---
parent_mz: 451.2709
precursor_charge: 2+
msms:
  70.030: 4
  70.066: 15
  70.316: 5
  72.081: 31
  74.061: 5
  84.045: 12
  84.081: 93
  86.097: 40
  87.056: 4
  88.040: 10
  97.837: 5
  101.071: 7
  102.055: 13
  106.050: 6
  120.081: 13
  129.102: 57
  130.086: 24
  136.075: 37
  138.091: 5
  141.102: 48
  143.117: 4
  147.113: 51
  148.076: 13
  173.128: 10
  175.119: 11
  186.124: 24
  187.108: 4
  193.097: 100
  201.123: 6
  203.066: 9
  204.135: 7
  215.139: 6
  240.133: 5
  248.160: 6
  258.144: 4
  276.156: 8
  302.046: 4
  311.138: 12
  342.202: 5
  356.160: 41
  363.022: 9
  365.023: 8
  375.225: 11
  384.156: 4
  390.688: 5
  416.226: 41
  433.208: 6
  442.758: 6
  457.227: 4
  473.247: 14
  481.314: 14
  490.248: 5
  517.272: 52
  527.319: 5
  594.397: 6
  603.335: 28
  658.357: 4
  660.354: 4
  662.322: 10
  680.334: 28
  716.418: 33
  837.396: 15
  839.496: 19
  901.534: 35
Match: (+57.02)-KLIDVEK
ID confidence: moderate
Next best: K(+57.02)LIDVEK [very low]
Neutral mass: 900.527 Da
Peaks accounted for (best match):
y1	147.113
y2	276.156
y3	375.225
y4	490.248
y5	603.335
y6	716.418
b1	186.124
b4	527.319
y1-H2O	129.102
y1-NH3	130.086
y2-H2O	258.144
prec-NH3++	442.758
prec	901.534
internal-LID	342.202
internal-IDVE	457.227
imm(V)	72.081
imm(E-H2O)	84.045
imm(K-NH3)	84.081
imm(L/I)	86.097
imm(D)	88.040
imm(E)	102.055

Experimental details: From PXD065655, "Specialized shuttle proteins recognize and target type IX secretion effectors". The specimen is from Flavobacterium johnsoniae. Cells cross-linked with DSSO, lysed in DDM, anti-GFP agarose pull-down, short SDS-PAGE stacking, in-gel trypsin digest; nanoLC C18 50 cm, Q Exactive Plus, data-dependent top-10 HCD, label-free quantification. Sample conditions: strain: CJ1827 (streptomycin-resistant derivative of ATCC 17061); material: cell lysate; medium: Casitone Yeast Extract (CYE); extract: anti-GFP co-immunoprecipitation after DSSO cross-linking. Proteolysis: trypsin. Acquired on Q Exactive Plus. Fragment peaks have been charge-reduced to 1+ wherever their charge could be determined.